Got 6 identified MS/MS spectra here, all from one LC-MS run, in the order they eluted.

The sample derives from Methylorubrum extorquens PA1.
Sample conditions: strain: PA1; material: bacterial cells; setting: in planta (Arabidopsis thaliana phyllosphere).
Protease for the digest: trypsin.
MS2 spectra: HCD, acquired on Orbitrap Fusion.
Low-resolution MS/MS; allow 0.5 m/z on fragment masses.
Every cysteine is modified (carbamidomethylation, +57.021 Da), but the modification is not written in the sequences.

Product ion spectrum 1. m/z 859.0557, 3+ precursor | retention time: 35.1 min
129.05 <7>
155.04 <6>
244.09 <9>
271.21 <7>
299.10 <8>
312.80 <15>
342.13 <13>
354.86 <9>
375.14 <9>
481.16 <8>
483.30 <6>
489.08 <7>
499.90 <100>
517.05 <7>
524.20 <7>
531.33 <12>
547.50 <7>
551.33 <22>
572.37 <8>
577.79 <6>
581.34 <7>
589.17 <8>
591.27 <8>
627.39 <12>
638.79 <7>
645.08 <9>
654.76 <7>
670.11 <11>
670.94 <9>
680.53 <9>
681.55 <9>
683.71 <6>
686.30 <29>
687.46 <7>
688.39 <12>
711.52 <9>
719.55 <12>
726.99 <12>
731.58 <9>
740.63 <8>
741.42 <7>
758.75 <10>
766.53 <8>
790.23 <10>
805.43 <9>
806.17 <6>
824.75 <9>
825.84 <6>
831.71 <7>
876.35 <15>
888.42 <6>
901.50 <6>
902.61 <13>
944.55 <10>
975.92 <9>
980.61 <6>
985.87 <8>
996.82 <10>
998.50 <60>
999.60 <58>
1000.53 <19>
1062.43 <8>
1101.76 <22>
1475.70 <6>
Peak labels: 589.17 [y6] | 686.30 [y7] | 901.50 [y10] | 998.50 [y11] | 499.90 [y11++] | 577.79 [y13++] | 244.09 [b3] | 375.14 [b4] | 1062.43 [b12] | 711.52 [b16++] | 129.05 [y1-H2O] | 572.37 [y6-NH3] | 980.61 [y11-H2O] | 805.43 [y19-H2O++] | 155.04 [b2-H2O] | 687.46 [y7 13C]
Candidates, best first:
- GDAMKAGEMGGGSGNTGVPGASPAAEGNK, fairly high, 90%
Chemical formula: C102H167N33O41S2
Calculated monoisotopic mass: 2574.1439 Da
Matched intensity: 36%
Bonds covered: 8 of 28
Measured neutral mass: 2574.145 Da
Residues the ladder does not order: G1-A3, K5-G12, S13-T16, G17-V18, G20-S22, A24-K29

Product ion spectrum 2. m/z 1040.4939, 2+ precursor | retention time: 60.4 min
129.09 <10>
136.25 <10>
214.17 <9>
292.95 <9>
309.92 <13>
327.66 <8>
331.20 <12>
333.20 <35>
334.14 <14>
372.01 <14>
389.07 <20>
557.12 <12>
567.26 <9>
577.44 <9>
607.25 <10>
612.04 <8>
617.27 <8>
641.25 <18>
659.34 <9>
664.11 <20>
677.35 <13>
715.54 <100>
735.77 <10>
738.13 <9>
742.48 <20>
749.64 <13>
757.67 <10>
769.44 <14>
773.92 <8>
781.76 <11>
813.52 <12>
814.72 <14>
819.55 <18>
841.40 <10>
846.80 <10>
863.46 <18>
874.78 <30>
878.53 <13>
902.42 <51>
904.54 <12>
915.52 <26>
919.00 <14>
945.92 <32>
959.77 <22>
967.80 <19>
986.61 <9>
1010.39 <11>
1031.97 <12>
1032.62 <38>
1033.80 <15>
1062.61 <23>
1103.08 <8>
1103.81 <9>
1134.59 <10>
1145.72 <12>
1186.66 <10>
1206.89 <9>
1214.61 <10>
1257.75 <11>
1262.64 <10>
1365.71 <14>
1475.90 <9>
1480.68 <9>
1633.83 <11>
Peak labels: 333.20 [y2] | 677.35 [y6] | 819.55 [y8] | 846.80 [y16++] | 389.07 [b3] | 915.52 [b8] | 1062.61 [b9] | 738.13 [b14++] | 874.78 [b17++] | 129.09 [y1-H2O] | 659.34 [y6-H2O] | 372.01 [b3-NH3]
Candidates, best first:
- YPQPDDKAFQAAAASADWK, high, 99%
Chemical formula: C94H134N24O30
Calculated monoisotopic mass: 2078.9698 Da
Matched intensity: 22%
Bonds covered: 7 of 18
Measured neutral mass: 2078.973 Da
Residues the ladder does not order: Y1-Q3, P4-A8, Q10-A11, S15-D17, W18-K19

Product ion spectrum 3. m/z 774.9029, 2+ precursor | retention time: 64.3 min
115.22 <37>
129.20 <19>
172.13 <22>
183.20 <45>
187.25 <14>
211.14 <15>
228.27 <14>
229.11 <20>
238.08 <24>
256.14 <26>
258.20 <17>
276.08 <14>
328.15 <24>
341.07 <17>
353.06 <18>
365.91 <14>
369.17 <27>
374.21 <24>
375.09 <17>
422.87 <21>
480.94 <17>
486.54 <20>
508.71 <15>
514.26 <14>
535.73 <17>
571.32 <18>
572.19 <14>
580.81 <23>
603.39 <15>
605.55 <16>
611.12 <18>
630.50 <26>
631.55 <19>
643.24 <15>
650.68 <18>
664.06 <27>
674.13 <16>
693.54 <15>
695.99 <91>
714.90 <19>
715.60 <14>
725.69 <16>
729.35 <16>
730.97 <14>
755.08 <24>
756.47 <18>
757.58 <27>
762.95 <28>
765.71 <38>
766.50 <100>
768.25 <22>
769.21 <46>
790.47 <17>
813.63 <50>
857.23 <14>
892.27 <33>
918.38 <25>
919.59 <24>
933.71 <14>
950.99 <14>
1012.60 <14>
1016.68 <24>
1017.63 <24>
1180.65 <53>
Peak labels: 276.08 [y2] | 603.39 [y5] | 813.63 [y7] | 480.94 [y8++] | 1017.63 [y9] | 1180.65 [y10] | 695.99 [y12++] | 256.14 [b3] | 369.17 [b4] | 129.20 [y1-H2O] | 258.20 [y2-H2O] | 238.08 [b3-H2O] | 514.26 [b5-H2O] | 571.32 [b6-H2O] | 228.27 [a3] | 765.71 [p-H2O++]
Candidates, best first:
- ASPIYGM[Oxidation]PILDVEK, high, 99%
Chemical formula: C70H113N15O22S
Calculated monoisotopic mass: 1547.7905 Da
Matched intensity: 30%
Bonds covered: 8 of 13
Measured neutral mass: 1547.791 Da
Residues the ladder does not order: A1-S2, P8-I9, L10-V12, E13-K14

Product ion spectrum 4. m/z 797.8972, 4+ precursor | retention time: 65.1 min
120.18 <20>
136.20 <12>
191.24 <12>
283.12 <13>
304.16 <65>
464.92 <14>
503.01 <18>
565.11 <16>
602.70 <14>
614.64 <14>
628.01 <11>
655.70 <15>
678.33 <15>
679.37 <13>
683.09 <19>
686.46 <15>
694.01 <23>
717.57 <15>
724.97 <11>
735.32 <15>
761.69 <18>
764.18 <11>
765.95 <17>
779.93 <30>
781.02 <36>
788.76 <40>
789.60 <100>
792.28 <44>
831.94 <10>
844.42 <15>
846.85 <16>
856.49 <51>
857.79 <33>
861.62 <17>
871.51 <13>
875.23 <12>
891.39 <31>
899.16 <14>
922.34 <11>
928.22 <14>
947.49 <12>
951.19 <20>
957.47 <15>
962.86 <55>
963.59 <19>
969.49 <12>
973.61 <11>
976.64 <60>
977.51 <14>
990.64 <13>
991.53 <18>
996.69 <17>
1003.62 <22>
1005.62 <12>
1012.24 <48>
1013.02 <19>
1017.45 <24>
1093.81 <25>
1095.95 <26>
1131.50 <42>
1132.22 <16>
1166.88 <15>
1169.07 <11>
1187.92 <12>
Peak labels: 304.16 [y2] | 678.33 [y5] | 464.92 [y7++] | 976.64 [y18++] | 1012.24 [y19++] | 1093.81 [y20++] | 686.46 [b6] | 856.49 [b8] | 1003.62 [b9] | 1131.50 [b22++] | 1187.92 [b23++] | 792.28 [b23+++] | 891.39 [b25+++] | 962.86 [b27+++] | 846.85 [b16++ or y15-H2O++] | 120.18 [immonium F] | 136.20 [immonium Y]
Candidates, best first:
- LFRPGDAVFYAGALGRPGTNAELHCVDER, high, 99%
Chemical formula: C140H214N42O42S
Calculated monoisotopic mass: 3187.5622 Da
Matched intensity: 39%
Bonds covered: 10 of 28
Measured neutral mass: 3187.560 Da
Residues the ladder does not order: L1-D6, A7-V8, G12-E22, V26-D27, E28-R29

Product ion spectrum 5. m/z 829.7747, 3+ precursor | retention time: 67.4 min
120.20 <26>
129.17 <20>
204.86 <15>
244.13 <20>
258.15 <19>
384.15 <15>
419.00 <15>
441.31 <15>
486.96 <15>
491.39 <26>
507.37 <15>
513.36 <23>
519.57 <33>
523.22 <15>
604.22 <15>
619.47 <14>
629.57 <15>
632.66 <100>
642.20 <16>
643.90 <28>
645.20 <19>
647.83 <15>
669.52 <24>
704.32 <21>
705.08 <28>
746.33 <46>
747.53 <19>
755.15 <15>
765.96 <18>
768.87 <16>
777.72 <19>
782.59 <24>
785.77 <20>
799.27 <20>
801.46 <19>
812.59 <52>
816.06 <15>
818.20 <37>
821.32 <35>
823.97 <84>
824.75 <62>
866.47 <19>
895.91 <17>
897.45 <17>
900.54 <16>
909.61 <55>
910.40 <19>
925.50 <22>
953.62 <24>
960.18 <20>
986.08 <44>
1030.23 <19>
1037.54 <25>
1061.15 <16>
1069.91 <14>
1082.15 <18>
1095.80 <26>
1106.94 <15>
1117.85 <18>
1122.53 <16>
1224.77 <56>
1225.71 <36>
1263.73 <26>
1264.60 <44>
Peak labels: 746.33 [y6] | 909.61 [y7] | 1037.54 [y8] | 519.57 [y8++] | 1263.73 [y10] | 632.66 [y10++] | 782.59 [y20+++] | 953.62 [b9] | 1095.80 [b11] | 1224.77 [b12] | 823.97 [p-H2O+++] | 1225.71 [b12 13C]
Candidates, best first:
- AALEADRLIAAEPEKYSELIER, fairly high, 90%
Chemical formula: C109H179N29O37
Calculated monoisotopic mass: 2486.3017 Da
Matched intensity: 32%
Bonds covered: 7 of 21
Measured neutral mass: 2486.302 Da
Residues the ladder does not order: L3-I9, P13-E14, S17-R22

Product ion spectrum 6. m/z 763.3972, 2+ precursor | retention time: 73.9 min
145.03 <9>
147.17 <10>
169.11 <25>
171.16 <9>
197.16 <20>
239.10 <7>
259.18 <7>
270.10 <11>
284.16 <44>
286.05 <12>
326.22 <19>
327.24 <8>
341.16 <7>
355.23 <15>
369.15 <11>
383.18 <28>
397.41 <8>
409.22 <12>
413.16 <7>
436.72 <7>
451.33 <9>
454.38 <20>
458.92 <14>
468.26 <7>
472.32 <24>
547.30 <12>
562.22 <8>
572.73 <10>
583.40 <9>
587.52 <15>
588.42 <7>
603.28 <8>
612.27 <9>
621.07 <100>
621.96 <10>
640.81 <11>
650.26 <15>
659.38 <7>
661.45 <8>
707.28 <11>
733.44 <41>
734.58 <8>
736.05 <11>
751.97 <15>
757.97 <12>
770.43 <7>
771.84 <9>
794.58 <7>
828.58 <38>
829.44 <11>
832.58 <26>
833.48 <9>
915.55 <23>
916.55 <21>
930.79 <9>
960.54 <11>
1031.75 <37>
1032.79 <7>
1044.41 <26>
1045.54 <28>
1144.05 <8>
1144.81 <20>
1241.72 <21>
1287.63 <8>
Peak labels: 472.32 [y4] | 587.52 [y5] | 828.58 [y8] | 915.55 [y9] | 1044.41 [y10] | 621.07 [y12++] | 286.05 [b3] | 383.18 [b4] | 145.03 [a2] | 355.23 [a4] | 583.40 [a6] | 454.38 [a5 or y4-H2O] | 588.42 [y5 13C] | 829.44 [y8 13C]
Candidates, best first:
- DGIPVESGLADSLPR, high, 99%
Chemical formula: C65H108N18O24
Calculated monoisotopic mass: 1524.7784 Da
Matched intensity: 34%
Bonds covered: 7 of 14
Measured neutral mass: 1524.780 Da
Residues the ladder does not order: D1-I3, G8-A10, S12-R15